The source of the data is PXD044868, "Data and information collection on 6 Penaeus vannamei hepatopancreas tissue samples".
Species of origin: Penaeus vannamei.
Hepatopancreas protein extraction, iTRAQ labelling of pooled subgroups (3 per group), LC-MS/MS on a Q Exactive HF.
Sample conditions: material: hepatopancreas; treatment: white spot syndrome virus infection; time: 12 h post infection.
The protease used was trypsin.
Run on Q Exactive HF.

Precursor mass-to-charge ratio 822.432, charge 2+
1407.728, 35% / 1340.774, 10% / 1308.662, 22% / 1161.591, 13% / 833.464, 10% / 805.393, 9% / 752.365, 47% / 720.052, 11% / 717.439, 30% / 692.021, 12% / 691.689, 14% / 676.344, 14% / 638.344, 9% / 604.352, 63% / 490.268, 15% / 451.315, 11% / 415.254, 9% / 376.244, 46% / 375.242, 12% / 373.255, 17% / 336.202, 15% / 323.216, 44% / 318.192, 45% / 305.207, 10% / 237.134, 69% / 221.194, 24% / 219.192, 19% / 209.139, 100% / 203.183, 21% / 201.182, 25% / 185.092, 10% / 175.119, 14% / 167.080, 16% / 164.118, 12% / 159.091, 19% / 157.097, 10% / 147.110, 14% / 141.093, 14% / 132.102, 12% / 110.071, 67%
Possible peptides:
* HVVFGTVVEGMDVVR (0.99)
Modified residues: none | Elemental formula: C73H118N20O21S | Cleavages seen: 7 of 14 | Order taken from the database: H1-V2, G5-V8, G10-D12
Fragment annotation:
1407.728, 35% y13 / 1340.774, 10% unknown / 1308.662, 22% y12 / 1161.591, 13% y11 / 833.464, 10% unknown / 805.393, 9% y7 / 752.365, 47% unknown / 720.052, 11% unknown / 717.439, 30% unknown / 692.021, 12% unknown / 691.689, 14% unknown / 676.344, 14% y6 / 638.344, 9% unknown / 604.352, 63% unknown / 490.268, 15% unknown / 451.315, 11% unknown / 415.254, 9% unknown / 376.244, 46% unknown / 375.242, 12% unknown / 373.255, 17% y3 / 336.202, 15% b3 / 323.216, 44% unknown / 318.192, 45% b3-H2O / 305.207, 10% unknown / 237.134, 69% b2 / 221.194, 24% unknown / 219.192, 19% unknown / 209.139, 100% a2 / 203.183, 21% unknown / 201.182, 25% unknown / 185.092, 10% unknown / 175.119, 14% y1 / 167.080, 16% unknown / 164.118, 12% unknown / 159.091, 19% unknown / 157.097, 10% unknown / 147.110, 14% unknown / 141.093, 14% unknown / 132.102, 12% unknown / 110.071, 67% immonium H